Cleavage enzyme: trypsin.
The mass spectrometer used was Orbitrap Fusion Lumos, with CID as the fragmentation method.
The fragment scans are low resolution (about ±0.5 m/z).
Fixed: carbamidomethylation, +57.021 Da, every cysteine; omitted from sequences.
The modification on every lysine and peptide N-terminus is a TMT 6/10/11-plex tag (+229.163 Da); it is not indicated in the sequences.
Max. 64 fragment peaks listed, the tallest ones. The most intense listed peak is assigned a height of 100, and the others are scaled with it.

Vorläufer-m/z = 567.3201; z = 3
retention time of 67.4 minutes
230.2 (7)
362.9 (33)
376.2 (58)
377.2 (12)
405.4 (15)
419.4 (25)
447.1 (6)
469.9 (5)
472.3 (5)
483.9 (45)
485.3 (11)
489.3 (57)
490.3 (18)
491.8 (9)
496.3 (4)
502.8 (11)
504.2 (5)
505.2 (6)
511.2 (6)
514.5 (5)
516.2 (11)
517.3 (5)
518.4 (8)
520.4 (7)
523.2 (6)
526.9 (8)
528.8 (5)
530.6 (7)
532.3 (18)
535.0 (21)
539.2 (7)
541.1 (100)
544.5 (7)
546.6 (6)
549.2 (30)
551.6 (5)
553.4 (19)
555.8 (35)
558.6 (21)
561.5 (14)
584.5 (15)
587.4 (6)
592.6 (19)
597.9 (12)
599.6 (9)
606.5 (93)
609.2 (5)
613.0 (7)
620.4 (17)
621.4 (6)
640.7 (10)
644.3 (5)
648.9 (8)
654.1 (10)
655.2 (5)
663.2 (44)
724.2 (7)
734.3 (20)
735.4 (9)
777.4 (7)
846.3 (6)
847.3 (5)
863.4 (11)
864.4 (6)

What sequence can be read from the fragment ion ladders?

The precursor at m/z 567.3201, charge 3+, has a neutral mass of 1698.938 Da.

Reading from the C-terminal end, the y series starts at water plus a proton (19.018):
y1 376.2: +357.2 = K(+229.16)
y2 489.3: +113.1 = L/I
y3 620.4: +131.1 = M
y4 734.3: +113.9 = N
y5 863.4: +129.1 = E
MH+ minus the last y ion: 836.5 = an open gap

The b ladder begins at 1.007 (a proton) and is read from the N-terminus:
b(n) 609.2: +608.2 = an open gap
b(n) 724.2: +115.0 = D

b 724.2 plus y 863.4 differs from the neutral mass plus two protons by 113.4 = L/I

These singly charged ions give only part of the sequence: <gap 608.2>DLENMLK. Leu and Ile weigh the same, so both are written L.

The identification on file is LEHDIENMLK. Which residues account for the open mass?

608.2: [TMT6plex]-LEH, 608.349 by calculation
The whole peptide comes to 1698.938 Da, against 1698.938 measured.

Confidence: secure, 99%
Annotated peaks: 362.9 (b4++); 376.2 (y1); 377.2 (y1 isotope); 419.4 (b5++); 483.9 (b6++); 489.3 (y2); 490.3 (y2 isotope); 541.1 (b7++); 561.5 (precursor-H2O+++); 606.5 (b8++); 609.2 (b3); 620.4 (y3); 621.4 (y3 isotope); 663.2 (b9++); 724.2 (b4); 734.3 (y4); 735.4 (y4 isotope); 863.4 (y5); 864.4 (y5 isotope)